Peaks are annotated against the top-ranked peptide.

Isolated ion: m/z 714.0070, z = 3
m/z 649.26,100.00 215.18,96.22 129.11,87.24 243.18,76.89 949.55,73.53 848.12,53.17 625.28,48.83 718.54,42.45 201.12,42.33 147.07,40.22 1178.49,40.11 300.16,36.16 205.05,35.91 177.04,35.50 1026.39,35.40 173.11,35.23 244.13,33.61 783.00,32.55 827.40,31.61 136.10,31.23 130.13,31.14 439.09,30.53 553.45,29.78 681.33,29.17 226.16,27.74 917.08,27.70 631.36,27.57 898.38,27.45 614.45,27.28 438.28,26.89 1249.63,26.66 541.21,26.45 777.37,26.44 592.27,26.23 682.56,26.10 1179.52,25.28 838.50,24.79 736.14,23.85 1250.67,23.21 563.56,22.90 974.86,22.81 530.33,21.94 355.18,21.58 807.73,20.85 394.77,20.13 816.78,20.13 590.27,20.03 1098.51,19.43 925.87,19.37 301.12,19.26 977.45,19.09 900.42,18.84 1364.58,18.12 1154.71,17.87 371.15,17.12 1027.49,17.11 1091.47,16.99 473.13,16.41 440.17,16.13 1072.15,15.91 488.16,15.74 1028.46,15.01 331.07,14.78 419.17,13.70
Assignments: 147.07 y1 +K, 439.09 y3 +YE, 649.26 y5 +PL, 777.37 y6 +K, 977.45 y8 +EA, 1091.47 y9 +N, 1178.49 y10 +S, 590.27 y10^2+, 1249.63 y11 +A, 625.28 y11^2+, 1364.58 y12 +D, 718.54 y13^2+ +A, 783.00 y14^2+ +E, 614.45 y16^3+ +FE, 949.55 y17^2+ +G, 243.18 b2 +LE, 300.16 b3 +G, 129.11 y1-H2O, 631.36 y5-H2O, 838.50 y15-H2O^2+, 215.18 a2, 419.17 a4, 136.10 Imm-Y, 1179.52 y10 isotope, 1250.67 y11 isotope
Likeliest peptide: LEGFEEADASNEAKPLYEK 99%
Precursor error: -0.8 ppm
Matched intensity: 51%
Order not fixed by the main ion series: L1-E2, F4-E5, E12-A13, P15-L16, Y17-E18

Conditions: Sample from Xenopus laevis. Sample details: material: egg extract; extract: biotinylated H3.3 N-terminal tail peptide pull-down, streptavidin beads. Protein digestion was performed with trypsin. The mass spectrometer used was Orbitrap Fusion, with HCD as the fragmentation method. The fragment scans are low resolution (about ±0.5 m/z).